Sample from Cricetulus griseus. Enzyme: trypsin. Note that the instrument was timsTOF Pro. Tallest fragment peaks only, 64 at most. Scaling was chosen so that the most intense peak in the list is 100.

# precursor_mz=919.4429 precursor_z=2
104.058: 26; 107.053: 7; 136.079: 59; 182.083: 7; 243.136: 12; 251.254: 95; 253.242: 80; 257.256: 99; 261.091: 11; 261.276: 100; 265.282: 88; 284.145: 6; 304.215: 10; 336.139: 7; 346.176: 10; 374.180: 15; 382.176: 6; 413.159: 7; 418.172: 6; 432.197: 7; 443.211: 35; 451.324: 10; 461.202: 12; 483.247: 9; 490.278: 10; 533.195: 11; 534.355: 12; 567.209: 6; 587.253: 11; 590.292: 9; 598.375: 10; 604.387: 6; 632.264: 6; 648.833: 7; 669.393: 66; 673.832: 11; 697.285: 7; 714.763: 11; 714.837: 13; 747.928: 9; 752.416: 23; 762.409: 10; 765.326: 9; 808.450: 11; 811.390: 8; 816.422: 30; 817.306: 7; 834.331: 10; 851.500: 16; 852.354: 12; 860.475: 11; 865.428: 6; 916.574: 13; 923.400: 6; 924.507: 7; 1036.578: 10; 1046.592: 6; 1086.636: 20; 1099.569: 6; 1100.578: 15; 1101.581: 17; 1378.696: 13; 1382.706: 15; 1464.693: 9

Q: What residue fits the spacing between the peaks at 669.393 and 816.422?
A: The separation is 147.029, consistent with methionine (M) with oxidation at residue mass 147.035.

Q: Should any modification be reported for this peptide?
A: Yes, report acetylation on the N-terminus, oxidation on M11, oxidation on M13 and a TMTpro tag on K14.

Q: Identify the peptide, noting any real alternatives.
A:
1. [Acetyl]-SIMSYNGGAVM[Oxidation]AM[Oxidation]K[TMTpro], probability 99%

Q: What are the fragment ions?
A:
b(2)+: 243.14
a(3)+: 346.18
b(3)+: 374.18
y(1)+: 451.32
b(4)+: 461.20
y(2)-CH4SO+: 534.36
y(3)+: 669.39
y(4)+: 816.42
b(8)-H2O+: 834.33
y(5)-CH4SO+: 851.50
b(8)+: 852.35
b(9)+: 923.40
y(8)-CH4SO+: 1036.58
y(8)+: 1100.58
y(8)+ M+1: 1101.58
y(11)+: 1464.69